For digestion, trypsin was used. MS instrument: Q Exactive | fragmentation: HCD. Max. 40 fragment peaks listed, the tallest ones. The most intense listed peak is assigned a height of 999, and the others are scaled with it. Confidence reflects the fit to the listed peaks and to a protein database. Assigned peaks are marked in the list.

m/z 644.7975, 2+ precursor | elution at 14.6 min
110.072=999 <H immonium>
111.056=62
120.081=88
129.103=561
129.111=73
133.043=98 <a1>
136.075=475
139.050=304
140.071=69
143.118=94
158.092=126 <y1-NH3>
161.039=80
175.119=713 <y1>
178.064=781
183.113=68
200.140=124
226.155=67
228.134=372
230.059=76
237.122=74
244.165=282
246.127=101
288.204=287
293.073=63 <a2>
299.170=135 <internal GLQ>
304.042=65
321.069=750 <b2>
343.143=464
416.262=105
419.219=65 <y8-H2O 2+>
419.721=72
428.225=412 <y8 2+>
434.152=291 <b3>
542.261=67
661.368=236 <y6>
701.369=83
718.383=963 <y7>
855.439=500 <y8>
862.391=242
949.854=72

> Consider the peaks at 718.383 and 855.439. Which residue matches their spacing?
The gap is 137.056, which matches histidine (H), residue mass 137.059.

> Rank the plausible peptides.
#1 C(cam)C(cam)IHGSGLQTR: 0.99

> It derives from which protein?
dTDP-D-glucose 4,6-dehydratase (TGDS, O95455), residues 220 to 230.

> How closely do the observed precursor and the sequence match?
Taking 644.7979 as the calculated m/z, the error equals -0.6 ppm.

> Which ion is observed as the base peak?
The peak at m/z 110.072 is assigned to H immonium, which represents the immonium ion of histidine.

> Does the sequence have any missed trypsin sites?
The peptide contains none.